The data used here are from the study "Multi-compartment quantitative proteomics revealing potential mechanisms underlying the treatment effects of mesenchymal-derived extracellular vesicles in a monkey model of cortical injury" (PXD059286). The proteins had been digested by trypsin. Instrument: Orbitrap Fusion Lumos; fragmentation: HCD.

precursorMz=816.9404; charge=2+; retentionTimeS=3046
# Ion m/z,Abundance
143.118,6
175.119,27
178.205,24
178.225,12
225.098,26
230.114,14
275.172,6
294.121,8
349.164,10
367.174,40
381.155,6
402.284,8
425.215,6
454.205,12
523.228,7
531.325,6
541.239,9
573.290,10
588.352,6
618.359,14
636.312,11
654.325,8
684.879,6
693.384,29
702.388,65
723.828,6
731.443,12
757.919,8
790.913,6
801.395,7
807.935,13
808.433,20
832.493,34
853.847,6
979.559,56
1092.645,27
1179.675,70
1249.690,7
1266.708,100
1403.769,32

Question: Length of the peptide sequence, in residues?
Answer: 14 amino acid residues.

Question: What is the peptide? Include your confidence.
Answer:
1) TQHSSLFTLSEVKR [99%]

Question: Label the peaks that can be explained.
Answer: 175.12 y1, 402.28 y3, 531.33 y4, 618.36 y5, 731.44 y6, 832.49 y7, 979.56 y8, 1092.65 y9, 1179.68 y10, 1266.71 y11, 1403.77 y12, 702.39 y12++, 230.11 b2, 367.17 b3, 454.21 b4, 541.24 b5, 654.33 b6, 801.40 b7, 1249.69 y11-NH3, 693.38 y12-H2O++, 349.16 b3-H2O, 523.23 b5-H2O, 636.31 b6-H2O, 807.94 prec-H2O++, 808.43 prec-NH3++, 225.10 HS internal, 425.22 HSSL internal

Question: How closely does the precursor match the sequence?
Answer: m/z (calc) = 816.9388; error = +1.9 ppm.

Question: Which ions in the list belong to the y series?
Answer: y1, y3, y4, y5, y6, y7, y8, y9, y10, y11 and y12.

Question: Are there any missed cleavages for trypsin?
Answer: 1: after K13.